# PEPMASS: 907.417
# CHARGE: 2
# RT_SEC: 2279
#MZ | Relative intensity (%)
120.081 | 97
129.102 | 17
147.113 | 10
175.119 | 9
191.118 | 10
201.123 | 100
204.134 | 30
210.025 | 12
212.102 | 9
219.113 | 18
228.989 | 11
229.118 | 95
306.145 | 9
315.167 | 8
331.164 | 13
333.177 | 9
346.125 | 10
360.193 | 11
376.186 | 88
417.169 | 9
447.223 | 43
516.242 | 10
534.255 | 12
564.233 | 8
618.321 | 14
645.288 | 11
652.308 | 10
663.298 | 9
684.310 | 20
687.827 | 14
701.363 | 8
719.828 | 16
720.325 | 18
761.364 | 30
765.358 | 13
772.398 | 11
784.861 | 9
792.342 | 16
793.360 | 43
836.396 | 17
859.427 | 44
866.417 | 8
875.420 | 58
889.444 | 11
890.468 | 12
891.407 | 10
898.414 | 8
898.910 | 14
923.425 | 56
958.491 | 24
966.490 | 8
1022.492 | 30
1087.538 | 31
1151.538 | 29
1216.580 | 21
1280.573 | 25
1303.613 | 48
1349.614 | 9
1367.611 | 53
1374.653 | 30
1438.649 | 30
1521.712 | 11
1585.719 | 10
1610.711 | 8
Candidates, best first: no reliable match

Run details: Recorded for this sample: organism: Metallosphaera javensis and Candidatus Micrarchaeota ARM-1; material: whole cells; treatment: co-culture with symbiont ARM-1. Proteolysis: trypsin. Tandem mass spectra were obtained on Orbitrap Exploris 480 by means of HCD fragmentation.